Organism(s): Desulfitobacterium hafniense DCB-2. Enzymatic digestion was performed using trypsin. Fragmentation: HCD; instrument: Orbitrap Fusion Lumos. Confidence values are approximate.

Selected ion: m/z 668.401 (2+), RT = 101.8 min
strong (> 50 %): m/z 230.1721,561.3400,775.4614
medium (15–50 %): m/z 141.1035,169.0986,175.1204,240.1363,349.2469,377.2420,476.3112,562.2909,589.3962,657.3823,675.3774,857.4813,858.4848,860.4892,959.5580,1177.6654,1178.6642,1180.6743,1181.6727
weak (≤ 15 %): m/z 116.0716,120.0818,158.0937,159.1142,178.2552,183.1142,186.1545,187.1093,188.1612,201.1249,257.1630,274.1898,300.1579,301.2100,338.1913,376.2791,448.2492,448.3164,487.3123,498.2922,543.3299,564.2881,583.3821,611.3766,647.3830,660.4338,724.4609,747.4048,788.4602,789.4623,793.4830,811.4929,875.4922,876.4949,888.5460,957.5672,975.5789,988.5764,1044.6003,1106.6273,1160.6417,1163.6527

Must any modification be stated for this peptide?
Yes, a TMT 6/10/11-plex tag on the N-terminus.

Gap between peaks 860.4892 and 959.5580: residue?
The residue matching the gap of 99.0688 is valine (V), residue mass 99.0684.

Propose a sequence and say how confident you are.
[+229.1629]-FVIADLSSVR 99%

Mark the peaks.
m/z 120.0818: F immonium
m/z 158.0937: y1-NH3
m/z 175.1204: y1
m/z 230.1721: intact tag
m/z 257.1630: y2-NH3
m/z 274.1898: y2
m/z 300.1579: IAD internal
m/z 349.2469: a1
m/z 377.2420: b1
m/z 448.3164: a2
m/z 476.3112: b2
m/z 543.3299: y5-H2O
m/z 561.3400: y5
m/z 589.3962: b3
m/z 660.4338: b4
m/z 747.4048: y7
m/z 775.4614: b5
m/z 860.4892: y8
m/z 888.5460: b6
m/z 957.5672: b7-H2O
m/z 959.5580: y9
m/z 975.5789: b7
m/z 1044.6003: b8-H2O

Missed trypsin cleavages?
None present.

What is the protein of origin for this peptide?
Pentapeptide repeat protein (Dhaf_4656, B8FXQ2), residues 276 to 285.

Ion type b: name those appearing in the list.
b1, b2, b3, b4, b5, b6 and b7.